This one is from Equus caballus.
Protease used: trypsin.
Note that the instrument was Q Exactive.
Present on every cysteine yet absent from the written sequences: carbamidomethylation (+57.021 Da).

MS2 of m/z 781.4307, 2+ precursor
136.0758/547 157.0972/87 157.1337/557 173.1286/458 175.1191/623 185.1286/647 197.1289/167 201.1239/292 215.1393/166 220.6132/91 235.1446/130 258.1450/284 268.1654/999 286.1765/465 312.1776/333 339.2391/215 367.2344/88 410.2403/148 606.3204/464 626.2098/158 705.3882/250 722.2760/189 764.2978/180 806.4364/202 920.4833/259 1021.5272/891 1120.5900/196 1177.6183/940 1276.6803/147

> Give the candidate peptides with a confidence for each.
1) ALTVGVTNTVGSSISR, probability 99%

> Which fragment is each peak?
175.1191 -> y1, 606.3204 -> y6, 705.3882 -> y7, 806.4364 -> y8, 920.4833 -> y9, 1021.5272 -> y10, 1120.5900 -> y11, 1177.6183 -> y12, 1276.6803 -> y13, 185.1286 -> b2, 286.1765 -> b3, 268.1654 -> b3-H2O, 367.2344 -> b4-H2O, 157.1337 -> a2, 157.0972 -> int(VG), 173.1286 -> int(TV-CO), 197.1289 -> int(LT-H2O), 201.1239 -> int(TV), 215.1393 -> int(LT), 258.1450 -> int(TVG)